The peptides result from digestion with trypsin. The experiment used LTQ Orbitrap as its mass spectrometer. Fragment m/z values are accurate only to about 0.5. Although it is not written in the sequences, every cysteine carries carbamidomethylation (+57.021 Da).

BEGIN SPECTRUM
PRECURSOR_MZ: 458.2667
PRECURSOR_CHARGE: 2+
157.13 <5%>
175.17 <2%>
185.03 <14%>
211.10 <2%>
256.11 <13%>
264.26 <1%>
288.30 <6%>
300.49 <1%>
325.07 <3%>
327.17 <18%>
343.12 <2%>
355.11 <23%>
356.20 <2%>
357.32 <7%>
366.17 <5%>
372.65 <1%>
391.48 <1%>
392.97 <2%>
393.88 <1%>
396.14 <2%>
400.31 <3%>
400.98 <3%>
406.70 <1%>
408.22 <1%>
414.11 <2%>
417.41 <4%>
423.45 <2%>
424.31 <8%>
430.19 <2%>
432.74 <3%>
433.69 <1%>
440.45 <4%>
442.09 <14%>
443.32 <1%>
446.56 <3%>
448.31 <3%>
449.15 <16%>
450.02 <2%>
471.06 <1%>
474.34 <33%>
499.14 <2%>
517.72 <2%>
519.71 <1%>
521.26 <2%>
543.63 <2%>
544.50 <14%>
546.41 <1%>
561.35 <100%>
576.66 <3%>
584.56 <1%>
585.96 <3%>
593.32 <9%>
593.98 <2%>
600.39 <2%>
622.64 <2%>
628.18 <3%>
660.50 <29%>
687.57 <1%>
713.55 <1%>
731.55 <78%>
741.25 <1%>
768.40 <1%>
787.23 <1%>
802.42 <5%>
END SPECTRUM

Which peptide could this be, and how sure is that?
LAAVSGEIR
How sure: 99%
Other candidates: n/a

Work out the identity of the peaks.
ion	m/z
b2	185.03
b3	256.11
y2	288.30
a4	327.17
b4	355.11
b4 iso1	356.20
y7++	366.17
y3-NH3	400.31
y3	417.41
b5-H2O	424.31
b5	442.09
p-H2O++	449.15
y4	474.34
y5	561.35
b7	628.18
y6	660.50
y7	731.55
y8	802.42